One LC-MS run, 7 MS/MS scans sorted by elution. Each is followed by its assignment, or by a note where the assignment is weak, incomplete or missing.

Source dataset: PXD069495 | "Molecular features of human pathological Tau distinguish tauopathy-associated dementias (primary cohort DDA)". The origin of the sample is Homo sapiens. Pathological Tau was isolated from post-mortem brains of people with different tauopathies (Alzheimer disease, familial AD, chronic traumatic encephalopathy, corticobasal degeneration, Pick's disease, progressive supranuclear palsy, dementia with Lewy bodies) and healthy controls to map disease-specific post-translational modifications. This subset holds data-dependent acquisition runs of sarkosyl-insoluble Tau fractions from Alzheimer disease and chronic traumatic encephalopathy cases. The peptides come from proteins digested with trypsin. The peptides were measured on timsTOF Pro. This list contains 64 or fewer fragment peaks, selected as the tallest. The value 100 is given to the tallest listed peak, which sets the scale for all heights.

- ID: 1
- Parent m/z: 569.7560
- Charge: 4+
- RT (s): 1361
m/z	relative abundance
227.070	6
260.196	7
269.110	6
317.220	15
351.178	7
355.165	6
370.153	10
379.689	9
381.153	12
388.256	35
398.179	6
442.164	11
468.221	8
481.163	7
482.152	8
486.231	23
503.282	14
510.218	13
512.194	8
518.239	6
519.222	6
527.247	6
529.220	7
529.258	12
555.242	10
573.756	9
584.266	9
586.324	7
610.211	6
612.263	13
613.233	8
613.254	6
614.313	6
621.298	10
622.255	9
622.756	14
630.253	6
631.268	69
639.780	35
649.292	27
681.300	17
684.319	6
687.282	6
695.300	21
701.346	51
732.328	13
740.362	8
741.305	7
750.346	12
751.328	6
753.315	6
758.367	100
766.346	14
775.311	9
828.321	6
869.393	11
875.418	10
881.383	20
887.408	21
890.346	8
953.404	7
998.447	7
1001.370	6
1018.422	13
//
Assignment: KDQGGYTMHQDQEGDT[-18.0106]DAGLK, likely, 70% or KDQGGYTMHQDQEGD[-18.0106]TDAGLK, long shot, 15%
Identified fragments, taking the likeliest candidate: y2 (260.20), y3 (317.22), y7^2+ (351.18), b3-NH3 (355.17), int(TMH) (370.15), y8^2+ (379.69), int(HQD) (381.15), y4 (388.26), b5-H2O (468.22), b5 (486.23), y5 (503.28), int(MHQD) (512.19), b10^2+ (573.76), y6 (586.32), a6 (621.30), b11-H2O^2+ (622.26), b11-NH3^2+ (622.76), b17^3+ (630.25), b11^2+ (631.27), b6 (649.29), y7-NH3 (684.32), b12^2+ (695.30), y7 (701.35), b7-H2O (732.33), y8-H2O (740.36), b7 (750.35), y8 (758.37), y9-H2O (869.39), b8 (881.38), y9 (887.41), y10-NH3 (998.45)

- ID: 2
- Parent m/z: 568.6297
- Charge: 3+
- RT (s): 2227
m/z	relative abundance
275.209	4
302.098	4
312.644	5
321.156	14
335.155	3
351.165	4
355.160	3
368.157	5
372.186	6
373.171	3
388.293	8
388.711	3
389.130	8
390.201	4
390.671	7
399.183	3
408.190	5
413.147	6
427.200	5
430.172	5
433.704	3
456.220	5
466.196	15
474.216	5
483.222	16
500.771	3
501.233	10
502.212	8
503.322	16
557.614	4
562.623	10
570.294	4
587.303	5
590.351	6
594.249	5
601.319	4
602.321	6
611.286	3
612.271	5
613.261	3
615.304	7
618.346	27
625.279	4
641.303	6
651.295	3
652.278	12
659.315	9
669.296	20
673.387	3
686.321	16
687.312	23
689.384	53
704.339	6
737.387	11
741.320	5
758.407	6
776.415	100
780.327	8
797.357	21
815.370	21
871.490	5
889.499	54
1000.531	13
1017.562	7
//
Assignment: EKN[+0.9840]QWQLSADDLKK, very likely, 90% or EKNQ[+0.9840]WQLSADDLKK, long shot, 10%
Chemical formula: C74H118N20O26 | Monoisotopic mass: 1702.8526 Da | Intensity explained: 71%
Identified fragments, taking the likeliest candidate: y2 (275.21), int(ADD) (302.10), b5-H2O^2+ (335.16), b3-H2O (355.16), int(KN[+0.9840]Q) (372.19), b3 (373.17), y3 (388.29), y7^2+ (388.71), int(SADD) (389.13), b6-H2O^2+ (399.18), b6^2+ (408.19), int(N[+0.9840]QW) (430.17), b7-NH3^2+ (456.22), b4-H2O (483.22), y9-NH3^2+ (500.77), b4 (501.23), y4 (503.32), p-H2O^3+ (562.62), y5-NH3 (601.32), y10^2+ (602.32), y5 (618.35), a5 (659.32), b5-H2O (669.30), b5 (687.31), y6 (689.38), y7-H2O (758.41), y7 (776.42), b6-H2O (797.36), b6 (815.37), y8-H2O (871.49), y8 (889.50), y9-NH3 (1000.53), y9 (1017.56)

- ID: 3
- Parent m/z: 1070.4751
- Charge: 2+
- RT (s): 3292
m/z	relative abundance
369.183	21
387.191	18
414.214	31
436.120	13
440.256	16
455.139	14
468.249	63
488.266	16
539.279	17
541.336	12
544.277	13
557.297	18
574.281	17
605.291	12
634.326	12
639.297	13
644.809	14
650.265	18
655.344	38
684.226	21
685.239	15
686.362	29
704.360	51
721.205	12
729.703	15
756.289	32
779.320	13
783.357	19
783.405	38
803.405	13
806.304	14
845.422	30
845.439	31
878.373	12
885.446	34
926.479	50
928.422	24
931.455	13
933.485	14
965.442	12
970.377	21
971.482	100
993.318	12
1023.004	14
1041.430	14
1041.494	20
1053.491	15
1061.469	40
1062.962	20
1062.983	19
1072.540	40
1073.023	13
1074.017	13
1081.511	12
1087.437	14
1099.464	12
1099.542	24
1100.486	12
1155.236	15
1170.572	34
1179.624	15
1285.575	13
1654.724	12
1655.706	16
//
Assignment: DVATVAFC[+47.9847]DAQSTQEIHEK, very likely, 85% or other, long shot, 15%
Chemical formula: C88H138N24O36S | Monoisotopic mass: 2138.9426 Da | Intensity explained: 40%
Identified fragments: b4-H2O (369.18), b4 (387.19), b5-H2O (468.25), b6-H2O (539.28), b6 (557.30), y5 (655.34), b7-H2O (686.36), b7 (704.36), y6 (783.41), b9 (970.38), y8 (971.48), b10 (1041.43), p-H2O^2+ (1061.47), y9-H2O (1081.51), y9 (1099.54), y10 (1170.57), y14 (1654.72)

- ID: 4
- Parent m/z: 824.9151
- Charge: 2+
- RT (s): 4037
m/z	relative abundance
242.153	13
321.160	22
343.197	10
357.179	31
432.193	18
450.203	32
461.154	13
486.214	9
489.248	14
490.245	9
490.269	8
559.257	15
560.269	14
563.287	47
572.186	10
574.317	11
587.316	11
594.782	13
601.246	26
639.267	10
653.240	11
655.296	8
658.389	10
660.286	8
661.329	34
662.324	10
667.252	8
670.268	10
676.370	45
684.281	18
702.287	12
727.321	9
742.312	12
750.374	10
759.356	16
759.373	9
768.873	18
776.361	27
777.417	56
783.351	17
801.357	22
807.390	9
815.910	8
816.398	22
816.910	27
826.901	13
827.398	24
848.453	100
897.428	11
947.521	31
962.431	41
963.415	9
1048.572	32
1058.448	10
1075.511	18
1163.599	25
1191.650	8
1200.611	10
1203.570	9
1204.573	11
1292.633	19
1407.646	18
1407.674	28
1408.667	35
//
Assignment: LQDEDTVATLLEC[+71.0371]K, near certain, 99%
Chemical formula: C69H117N17O27S | Monoisotopic mass: 1647.8026 Da | Intensity explained: 57%
Identified fragments: b2 (242.15), y2 (321.16), b3 (357.18), y3-H2O (432.19), y3 (450.20), int(DEDT) (461.15), b4 (486.21), y4 (563.29), b5 (601.25), y5 (676.37), b6-H2O (684.28), b6 (702.29), y13-H2O^2+ (759.36), y6 (777.42), b7-H2O (783.35), b7 (801.36), p-H2O^2+ (815.91), p-NH3^2+ (816.40), y7 (848.45), y8 (947.52), y9 (1048.57), y10 (1163.60), y11 (1292.63), y12 (1407.67), y12 isotope (1408.67)

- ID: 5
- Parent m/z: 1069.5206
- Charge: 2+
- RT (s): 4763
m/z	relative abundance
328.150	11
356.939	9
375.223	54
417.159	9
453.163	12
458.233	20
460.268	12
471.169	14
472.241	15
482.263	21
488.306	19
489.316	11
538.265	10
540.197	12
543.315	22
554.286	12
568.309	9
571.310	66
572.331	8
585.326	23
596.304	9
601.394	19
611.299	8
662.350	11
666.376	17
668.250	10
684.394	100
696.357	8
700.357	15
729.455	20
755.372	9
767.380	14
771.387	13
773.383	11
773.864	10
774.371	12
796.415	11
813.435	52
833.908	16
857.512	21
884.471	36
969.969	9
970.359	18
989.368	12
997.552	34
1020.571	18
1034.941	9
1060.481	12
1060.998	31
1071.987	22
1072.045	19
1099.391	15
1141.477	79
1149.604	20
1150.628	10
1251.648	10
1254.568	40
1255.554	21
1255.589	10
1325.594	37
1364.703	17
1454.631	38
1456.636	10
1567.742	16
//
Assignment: VTEQLIEAIN[-17.0265]NGDFEAYTK, long shot, 20% or VTEQLIEAINN[-17.0265]GDFEAYTK, long shot, 20% or other, toss-up, 60%
Identified fragments, taking the likeliest candidate: b4 (458.23), int(TEQL) (472.24), y4 (482.26), a5 (543.32), b5-NH3 (554.29), b5 (571.31), y5 (611.30), b6-H2O (666.38), b6 (684.39), b7-NH3 (796.42), b7 (813.44), b8 (884.47), b9 (997.55), p-NH3^2+ (1061.00), y10 (1141.48), y11 (1254.57), y12 (1325.59), y13 (1454.63), y14 (1567.74)

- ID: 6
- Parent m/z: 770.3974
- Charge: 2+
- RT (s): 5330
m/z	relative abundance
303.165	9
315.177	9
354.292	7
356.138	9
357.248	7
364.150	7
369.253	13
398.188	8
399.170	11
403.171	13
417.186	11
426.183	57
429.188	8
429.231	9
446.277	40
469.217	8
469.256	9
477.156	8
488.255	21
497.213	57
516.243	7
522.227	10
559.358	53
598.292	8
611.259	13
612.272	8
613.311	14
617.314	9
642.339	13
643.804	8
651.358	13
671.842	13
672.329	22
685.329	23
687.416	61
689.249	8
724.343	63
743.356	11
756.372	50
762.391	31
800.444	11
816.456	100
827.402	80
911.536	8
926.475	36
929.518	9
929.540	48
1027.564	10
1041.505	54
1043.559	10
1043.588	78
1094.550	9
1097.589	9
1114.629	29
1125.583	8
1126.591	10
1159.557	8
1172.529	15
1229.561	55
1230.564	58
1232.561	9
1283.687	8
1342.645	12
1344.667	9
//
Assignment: [-18.0106]-EQWANLEQLSAIR, likely, 75% or other, long shot, 25%
Identified fragments: a3 (398.19), b3 (426.18), y4 (446.28), a4 (469.22), b4 (497.21), y5 (559.36), b5 (611.26), y11-NH3^2+ (642.34), y6 (687.42), b6 (724.34), y7 (816.46), y8-H2O (911.54), y8 (929.54), y9 (1043.59), y10-NH3 (1097.59), y10 (1114.63), y11-NH3 (1283.69)

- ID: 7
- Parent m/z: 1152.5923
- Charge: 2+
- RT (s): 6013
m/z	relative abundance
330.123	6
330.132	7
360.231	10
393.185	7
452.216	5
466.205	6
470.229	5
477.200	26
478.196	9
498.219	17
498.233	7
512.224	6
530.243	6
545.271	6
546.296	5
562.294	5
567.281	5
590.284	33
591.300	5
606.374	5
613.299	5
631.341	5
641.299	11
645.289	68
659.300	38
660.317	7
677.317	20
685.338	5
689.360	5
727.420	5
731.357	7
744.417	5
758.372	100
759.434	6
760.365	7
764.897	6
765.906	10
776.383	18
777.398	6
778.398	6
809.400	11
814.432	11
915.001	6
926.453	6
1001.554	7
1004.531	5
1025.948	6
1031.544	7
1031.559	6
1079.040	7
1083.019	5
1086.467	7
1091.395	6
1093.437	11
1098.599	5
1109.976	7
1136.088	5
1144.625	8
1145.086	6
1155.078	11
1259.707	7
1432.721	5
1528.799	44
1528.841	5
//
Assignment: DDVFLSVPC[+71.0371]ILGQN[+0.9840]GISDLVK, very likely, 85% or other, long shot, 15%
Chemical formula: C102H166N24O34S | Monoisotopic mass: 2303.1719 Da | Intensity explained: 45%
Identified fragments: b3 (330.13), int(VFL) (360.23), b4 (477.20), b5 (590.28), b6-H2O (659.30), b6 (677.32), b7-H2O (758.37), y14^2+ (764.90), b7 (776.38), y15^2+ (814.43), y10 (1031.54), y11 (1144.63), y14 (1528.80)